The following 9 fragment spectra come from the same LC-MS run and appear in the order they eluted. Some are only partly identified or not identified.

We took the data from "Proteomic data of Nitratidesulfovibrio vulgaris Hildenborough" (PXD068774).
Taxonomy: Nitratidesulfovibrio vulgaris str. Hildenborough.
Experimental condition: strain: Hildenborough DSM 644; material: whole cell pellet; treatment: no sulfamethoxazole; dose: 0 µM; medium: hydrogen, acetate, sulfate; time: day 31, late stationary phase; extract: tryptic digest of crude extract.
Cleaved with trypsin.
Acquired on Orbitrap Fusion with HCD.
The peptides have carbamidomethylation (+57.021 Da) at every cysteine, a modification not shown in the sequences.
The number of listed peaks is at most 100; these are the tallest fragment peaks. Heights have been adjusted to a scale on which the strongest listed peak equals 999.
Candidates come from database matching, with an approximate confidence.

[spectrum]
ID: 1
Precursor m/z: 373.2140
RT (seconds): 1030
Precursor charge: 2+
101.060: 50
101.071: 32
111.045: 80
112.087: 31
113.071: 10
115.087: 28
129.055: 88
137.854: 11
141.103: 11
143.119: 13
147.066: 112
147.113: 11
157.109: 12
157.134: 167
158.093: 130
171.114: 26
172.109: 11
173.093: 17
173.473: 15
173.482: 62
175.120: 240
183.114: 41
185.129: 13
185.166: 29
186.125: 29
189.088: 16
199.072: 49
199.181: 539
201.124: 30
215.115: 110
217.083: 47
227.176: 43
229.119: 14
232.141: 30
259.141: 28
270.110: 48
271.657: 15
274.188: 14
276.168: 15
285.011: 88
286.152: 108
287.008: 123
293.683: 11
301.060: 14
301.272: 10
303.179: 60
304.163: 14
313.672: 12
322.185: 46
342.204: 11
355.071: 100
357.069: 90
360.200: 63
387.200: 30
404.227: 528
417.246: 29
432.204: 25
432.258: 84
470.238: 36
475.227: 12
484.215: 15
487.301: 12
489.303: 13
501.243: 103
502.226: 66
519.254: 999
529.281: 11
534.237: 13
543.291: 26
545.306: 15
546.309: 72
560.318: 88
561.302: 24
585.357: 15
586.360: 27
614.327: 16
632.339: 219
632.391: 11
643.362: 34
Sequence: LLDTAGR (prob. 70%); or LIDTAGR (prob. 20%)
The sequence fits with Ile and with Leu.
Matched peaks under the best match:
| m/z | ion |
|---|---|
| 112.087 | immonium R-NH3 |
| 157.109 | y1-H2O+ |
| 158.093 | y1-NH3+ |
| 173.093 | internal TA |
| 175.120 | y1+ |
| 189.088 | internal DT-CO |
| 199.072 | internal DT-H2O |
| 199.181 | a2+ |
| 201.124 | internal LD-CO |
| 215.115 | y2-NH3+ |
| 217.083 | internal DT |
| 227.176 | b2+ |
| 229.119 | internal LD |
| 232.141 | y2+ |
| 286.152 | y3-NH3+ |
| 303.179 | y3+ |
| 342.204 | b3+ |
| 387.200 | y4-NH3+ |
| 404.227 | y4+ |
| 501.243 | y5-H2O+ |
| 502.226 | y5-NH3+ |
| 519.254 | y5+ |
| 614.327 | y6-H2O+ |
| 632.339 | y6+ |

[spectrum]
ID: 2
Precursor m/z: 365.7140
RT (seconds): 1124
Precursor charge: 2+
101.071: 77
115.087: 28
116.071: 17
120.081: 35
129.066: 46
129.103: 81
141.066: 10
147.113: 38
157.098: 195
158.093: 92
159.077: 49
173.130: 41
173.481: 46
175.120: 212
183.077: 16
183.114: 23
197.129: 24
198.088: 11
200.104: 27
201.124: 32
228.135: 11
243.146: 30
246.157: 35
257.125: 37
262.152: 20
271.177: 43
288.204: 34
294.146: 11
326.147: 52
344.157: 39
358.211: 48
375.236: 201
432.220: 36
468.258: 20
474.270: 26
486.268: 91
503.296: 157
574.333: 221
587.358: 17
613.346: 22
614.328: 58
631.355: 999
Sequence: VGAQSIR (prob. 95%)
Matched peaks:
| m/z | ion |
|---|---|
| 101.071 | immonium Q |
| 129.066 | internal GA |
| 129.103 | a2+ |
| 157.098 | b2+ |
| 158.093 | y1-NH3+ |
| 173.130 | internal SI-CO |
| 175.120 | y1+ |
| 183.114 | internal SI-H2O |
| 200.104 | internal AQ |
| 201.124 | internal SI |
| 228.135 | b3+ |
| 243.146 | y4-H2O++ |
| 257.125 | internal GAQ |
| 271.177 | y2-NH3+ |
| 288.204 | y2+ |
| 344.157 | internal GAQS |
| 358.211 | y3-NH3+ |
| 375.236 | y3+ |
| 486.268 | y4-NH3+ |
| 503.296 | y4+ |
| 574.333 | y5+ |
| 613.346 | y6-H2O+ |
| 614.328 | y6-NH3+ |
| 631.355 | y6+ |

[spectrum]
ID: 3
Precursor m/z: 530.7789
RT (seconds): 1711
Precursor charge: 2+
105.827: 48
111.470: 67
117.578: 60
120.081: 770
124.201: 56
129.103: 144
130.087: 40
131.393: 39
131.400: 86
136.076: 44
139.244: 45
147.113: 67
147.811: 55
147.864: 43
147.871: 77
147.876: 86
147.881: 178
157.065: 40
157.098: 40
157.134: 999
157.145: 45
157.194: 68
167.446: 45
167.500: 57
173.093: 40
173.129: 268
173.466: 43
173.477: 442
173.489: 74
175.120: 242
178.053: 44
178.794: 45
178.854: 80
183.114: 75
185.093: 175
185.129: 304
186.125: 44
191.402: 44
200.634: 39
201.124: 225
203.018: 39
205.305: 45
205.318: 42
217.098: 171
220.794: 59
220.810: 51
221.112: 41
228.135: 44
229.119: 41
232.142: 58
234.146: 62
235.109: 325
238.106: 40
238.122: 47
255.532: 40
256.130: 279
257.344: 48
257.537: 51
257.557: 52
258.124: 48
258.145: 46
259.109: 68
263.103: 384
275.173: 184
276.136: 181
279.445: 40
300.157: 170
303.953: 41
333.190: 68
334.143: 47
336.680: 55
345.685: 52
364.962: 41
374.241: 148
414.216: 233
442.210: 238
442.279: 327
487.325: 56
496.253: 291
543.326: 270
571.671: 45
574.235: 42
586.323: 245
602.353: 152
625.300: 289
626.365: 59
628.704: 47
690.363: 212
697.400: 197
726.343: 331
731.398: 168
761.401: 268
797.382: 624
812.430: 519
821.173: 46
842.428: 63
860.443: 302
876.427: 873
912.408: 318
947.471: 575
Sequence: LSEEDLVQK (prob. 99%)
Matched peaks:
| m/z | ion |
|---|---|
| 129.103 | y1-H2O+ |
| 130.087 | y1-NH3+ |
| 147.113 | y1+ |
| 173.129 | a2+ |
| 183.114 | b2-H2O+ |
| 201.124 | b2+ |
| 258.145 | y2-NH3+ |
| 275.173 | y2+ |
| 374.241 | y3+ |
| 487.325 | y4+ |
| 574.235 | b5+ |
| 602.353 | y5+ |
| 731.398 | y6+ |
| 842.428 | y7-H2O+ |
| 860.443 | y7+ |
| 947.471 | y8+ |

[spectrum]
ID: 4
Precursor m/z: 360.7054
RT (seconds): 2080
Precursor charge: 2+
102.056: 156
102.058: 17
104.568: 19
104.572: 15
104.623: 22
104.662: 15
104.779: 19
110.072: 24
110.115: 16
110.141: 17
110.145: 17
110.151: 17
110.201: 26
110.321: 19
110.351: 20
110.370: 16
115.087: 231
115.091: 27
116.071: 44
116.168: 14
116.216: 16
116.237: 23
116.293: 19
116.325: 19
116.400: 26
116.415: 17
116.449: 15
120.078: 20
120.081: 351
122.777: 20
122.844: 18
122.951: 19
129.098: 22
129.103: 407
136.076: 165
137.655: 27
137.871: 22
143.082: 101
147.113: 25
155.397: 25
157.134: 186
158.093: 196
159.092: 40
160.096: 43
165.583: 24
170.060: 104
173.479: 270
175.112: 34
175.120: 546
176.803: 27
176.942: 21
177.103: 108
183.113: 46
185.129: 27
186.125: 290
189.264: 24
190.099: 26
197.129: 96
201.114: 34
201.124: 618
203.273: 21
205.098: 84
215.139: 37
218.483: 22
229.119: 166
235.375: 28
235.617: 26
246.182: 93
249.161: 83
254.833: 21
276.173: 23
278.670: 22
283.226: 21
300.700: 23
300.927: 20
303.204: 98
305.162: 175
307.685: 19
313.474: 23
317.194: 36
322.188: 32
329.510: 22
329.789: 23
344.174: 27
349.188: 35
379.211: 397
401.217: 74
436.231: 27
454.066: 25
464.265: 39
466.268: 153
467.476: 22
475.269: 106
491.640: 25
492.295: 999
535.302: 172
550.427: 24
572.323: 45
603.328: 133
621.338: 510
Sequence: not identified

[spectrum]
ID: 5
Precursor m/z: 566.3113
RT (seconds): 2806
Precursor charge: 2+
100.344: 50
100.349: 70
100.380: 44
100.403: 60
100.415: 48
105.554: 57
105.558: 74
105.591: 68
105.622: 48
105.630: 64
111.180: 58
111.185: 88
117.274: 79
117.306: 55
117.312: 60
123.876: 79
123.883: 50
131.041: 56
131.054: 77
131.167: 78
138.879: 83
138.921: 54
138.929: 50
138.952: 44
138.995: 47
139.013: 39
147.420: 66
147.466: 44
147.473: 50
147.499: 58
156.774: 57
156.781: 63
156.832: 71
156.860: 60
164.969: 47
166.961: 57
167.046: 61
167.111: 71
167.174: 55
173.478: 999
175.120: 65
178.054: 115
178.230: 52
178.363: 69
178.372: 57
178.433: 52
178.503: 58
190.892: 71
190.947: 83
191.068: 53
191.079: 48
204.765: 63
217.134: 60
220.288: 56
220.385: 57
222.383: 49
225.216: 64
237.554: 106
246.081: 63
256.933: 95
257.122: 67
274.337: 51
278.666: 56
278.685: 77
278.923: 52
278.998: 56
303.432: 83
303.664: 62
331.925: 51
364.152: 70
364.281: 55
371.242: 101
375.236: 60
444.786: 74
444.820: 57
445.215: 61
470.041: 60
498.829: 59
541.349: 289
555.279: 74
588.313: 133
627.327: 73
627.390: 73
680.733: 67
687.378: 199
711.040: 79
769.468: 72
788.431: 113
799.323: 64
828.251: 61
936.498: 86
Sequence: VPFTVVEQGR (prob. 80%)
Matched peaks:
| m/z | ion |
|---|---|
| 175.120 | y1+ |
| 588.313 | y5+ |
| 687.378 | y6+ |
| 788.431 | y7+ |

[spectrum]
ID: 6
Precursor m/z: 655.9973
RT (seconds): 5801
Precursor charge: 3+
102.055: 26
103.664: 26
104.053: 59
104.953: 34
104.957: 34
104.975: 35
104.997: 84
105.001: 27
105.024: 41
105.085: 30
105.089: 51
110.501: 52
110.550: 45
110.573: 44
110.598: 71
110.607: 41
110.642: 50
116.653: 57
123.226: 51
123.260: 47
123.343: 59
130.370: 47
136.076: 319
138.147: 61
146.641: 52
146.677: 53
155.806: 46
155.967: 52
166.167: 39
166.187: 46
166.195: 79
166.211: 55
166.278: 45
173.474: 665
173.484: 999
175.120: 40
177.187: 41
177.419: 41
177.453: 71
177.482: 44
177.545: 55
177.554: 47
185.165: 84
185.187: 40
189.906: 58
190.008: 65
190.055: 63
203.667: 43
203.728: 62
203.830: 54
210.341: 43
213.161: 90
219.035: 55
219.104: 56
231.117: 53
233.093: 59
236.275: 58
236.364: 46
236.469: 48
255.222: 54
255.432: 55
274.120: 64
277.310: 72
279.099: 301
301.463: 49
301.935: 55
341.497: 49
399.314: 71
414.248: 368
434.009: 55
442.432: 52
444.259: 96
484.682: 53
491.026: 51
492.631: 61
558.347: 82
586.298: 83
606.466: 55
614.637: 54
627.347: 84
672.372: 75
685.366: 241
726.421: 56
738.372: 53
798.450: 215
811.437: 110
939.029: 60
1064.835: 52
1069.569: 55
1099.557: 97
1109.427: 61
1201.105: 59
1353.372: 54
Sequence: none found
Part of the spectrum fits: VLDWLVGDPAAR (2+, m/z 656.36): y1+ 175.120, b2+ 213.161, y4+ 414.248, y6+ 586.298, b5+ 627.347, y7+ 685.366, b6+ 726.421, y8+ 798.450, y10+ 1099.557

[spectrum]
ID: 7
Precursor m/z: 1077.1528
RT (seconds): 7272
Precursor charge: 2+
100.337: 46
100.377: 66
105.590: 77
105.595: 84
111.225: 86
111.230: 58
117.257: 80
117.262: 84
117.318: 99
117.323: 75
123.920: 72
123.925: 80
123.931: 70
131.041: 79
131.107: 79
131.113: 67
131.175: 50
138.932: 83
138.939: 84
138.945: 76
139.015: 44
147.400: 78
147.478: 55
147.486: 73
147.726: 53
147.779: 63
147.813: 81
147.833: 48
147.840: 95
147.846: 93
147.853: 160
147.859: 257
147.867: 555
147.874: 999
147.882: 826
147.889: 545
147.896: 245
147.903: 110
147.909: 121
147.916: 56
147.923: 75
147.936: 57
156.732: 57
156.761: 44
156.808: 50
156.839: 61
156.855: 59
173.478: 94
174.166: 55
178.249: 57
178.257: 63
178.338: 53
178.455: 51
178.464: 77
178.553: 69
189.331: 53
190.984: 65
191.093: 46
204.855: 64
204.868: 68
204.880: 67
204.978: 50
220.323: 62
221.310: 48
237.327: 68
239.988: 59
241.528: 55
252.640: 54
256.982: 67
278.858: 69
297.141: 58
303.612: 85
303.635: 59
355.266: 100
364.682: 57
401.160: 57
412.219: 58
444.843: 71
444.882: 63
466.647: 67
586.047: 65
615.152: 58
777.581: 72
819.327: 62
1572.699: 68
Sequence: unidentified

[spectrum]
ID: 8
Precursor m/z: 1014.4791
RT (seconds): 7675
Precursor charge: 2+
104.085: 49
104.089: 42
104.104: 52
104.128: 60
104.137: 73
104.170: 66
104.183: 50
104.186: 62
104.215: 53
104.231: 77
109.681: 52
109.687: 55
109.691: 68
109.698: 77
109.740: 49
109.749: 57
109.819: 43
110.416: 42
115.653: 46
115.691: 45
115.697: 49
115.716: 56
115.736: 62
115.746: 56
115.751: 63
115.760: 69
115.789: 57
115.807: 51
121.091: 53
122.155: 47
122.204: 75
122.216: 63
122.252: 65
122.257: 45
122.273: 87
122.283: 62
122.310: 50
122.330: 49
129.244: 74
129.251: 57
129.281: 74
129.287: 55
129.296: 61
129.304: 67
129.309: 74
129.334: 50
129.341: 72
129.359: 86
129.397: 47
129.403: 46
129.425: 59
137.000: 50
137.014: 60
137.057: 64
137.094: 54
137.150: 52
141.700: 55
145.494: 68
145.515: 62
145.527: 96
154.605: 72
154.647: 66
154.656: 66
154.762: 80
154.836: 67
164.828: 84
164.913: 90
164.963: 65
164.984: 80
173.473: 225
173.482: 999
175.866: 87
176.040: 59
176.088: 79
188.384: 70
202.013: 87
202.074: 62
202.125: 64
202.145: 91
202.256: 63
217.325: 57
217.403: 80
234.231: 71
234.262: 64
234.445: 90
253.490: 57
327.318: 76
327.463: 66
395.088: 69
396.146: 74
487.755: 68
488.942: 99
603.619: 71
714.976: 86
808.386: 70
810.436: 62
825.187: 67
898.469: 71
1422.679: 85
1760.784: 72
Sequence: no peptide assigned

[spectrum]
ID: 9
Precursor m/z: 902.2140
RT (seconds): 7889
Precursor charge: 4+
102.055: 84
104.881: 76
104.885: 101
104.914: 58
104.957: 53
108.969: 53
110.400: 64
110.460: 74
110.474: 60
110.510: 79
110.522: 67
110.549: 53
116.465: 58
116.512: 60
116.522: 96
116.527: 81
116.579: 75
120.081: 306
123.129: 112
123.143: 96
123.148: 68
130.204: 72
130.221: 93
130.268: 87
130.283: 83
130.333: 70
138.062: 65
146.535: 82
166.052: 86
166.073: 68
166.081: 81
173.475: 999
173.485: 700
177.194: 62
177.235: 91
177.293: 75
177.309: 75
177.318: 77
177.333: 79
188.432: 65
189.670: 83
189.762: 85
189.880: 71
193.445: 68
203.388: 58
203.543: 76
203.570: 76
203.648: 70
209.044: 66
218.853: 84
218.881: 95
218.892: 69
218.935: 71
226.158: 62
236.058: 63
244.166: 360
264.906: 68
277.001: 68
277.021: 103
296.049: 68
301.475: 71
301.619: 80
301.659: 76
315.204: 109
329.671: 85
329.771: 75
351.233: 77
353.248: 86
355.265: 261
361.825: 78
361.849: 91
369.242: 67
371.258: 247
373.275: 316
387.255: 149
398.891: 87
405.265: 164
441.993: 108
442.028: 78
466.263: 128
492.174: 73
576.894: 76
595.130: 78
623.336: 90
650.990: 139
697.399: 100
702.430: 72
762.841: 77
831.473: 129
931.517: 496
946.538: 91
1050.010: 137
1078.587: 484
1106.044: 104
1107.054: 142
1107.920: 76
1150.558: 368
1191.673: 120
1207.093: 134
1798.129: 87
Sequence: no reliable match